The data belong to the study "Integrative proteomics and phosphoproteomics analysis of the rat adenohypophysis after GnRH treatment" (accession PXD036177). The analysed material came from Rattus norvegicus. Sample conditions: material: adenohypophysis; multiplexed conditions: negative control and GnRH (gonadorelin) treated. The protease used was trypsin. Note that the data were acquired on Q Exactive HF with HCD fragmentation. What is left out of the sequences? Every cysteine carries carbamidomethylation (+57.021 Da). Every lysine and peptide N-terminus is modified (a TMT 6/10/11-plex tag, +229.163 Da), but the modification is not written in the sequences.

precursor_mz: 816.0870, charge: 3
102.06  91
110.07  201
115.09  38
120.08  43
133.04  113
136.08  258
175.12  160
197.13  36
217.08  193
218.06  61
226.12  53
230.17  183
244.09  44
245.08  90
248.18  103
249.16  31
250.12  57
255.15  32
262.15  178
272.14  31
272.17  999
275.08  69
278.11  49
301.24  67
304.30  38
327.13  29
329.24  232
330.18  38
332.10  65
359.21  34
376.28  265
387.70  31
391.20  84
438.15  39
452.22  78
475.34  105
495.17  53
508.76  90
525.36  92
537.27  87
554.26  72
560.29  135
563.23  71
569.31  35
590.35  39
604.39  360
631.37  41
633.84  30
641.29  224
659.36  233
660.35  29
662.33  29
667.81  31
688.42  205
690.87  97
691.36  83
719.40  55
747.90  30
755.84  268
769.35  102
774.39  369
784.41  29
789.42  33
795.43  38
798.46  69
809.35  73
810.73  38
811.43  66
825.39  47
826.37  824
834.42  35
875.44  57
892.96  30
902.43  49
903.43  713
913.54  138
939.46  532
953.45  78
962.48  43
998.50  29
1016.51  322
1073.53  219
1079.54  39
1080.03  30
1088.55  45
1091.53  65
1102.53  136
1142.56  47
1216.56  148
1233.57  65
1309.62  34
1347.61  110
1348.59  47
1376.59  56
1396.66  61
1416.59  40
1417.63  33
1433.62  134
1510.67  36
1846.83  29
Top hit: VPVYPQHSENIQYFQDPR
Chance of being right: 99%
Other candidates: nothing close
Modifications: only the fixed ones
Elemental formula: C109[13C]4H165N28[15N]O32
Monoisotopic mass: 2445.2280 Da
Precursor error: +4.6 ppm
Share of listed intensity explained: 27%
Backbone bonds with an ion: 13 of 17
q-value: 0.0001
Source protein: RING-type E3 ubiquitin transferase (Rc3h2, A6JET0)
Order not shown by the fragments: P2-V3, P5-Q6, F14-D16
Assignments: imm E (102.06), imm H (110.07), imm F (120.08), imm Y (136.08), y1 (175.12), whole tag (230.17), y2-NH3 (255.15), y2 (272.17), a1 (301.24), b1 (329.24), b3 (525.36), b8^2 (569.31), b9^2 (633.84), y5 (662.33), b4 (688.42), b10^2 (690.87), b12^2 (811.43), y6 (825.39), b13^2 (892.96), b6 (913.54), y7 (953.45), y10 (1309.62), y11 (1396.66)